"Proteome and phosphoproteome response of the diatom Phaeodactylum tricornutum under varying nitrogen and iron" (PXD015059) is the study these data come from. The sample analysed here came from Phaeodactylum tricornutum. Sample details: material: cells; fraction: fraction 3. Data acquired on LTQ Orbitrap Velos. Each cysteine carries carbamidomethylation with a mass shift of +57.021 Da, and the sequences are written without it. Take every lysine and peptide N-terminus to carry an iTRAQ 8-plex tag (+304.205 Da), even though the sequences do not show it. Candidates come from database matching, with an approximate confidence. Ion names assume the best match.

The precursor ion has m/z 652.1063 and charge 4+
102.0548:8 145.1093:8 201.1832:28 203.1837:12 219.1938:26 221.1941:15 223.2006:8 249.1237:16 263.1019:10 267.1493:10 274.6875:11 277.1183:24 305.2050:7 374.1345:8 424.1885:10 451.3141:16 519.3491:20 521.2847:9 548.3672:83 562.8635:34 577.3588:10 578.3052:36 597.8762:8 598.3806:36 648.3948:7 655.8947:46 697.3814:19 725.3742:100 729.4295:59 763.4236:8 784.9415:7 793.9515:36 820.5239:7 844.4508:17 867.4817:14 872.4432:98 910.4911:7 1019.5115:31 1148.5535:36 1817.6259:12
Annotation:
* 102.05 = imm. E
* 249.12 = int. FE-CO
* 263.10 = int. FD
* 274.69 = y2²⁺
* 277.12 = int. FE
* 424.19 = int. FFE
* 451.31 = y1
* 519.35 = y4²⁺
* 521.28 = b2
* 548.37 = y2
* 562.86 = y5²⁺
* 577.36 = int. SGK
* 578.31 = b3
* 598.38 = y6²⁺
* 648.39 = int. ASGK
* 655.89 = y7²⁺
* 697.38 = a4
* 725.37 = b4
* 729.43 = y8²⁺
* 784.94 = y9-H2O²⁺
* 793.95 = y9²⁺
* 844.45 = a5
* 867.48 = y10²⁺
* 872.44 = b5
* 1019.51 = b6
* 1148.55 = b7
First choice: SEGFFFEFDASGKPK
Assignment confidence: 0.99
Modifications: only the fixed ones
Calculated monoisotopic mass: 2604.3992 Da
Cleavages seen: 12 of 14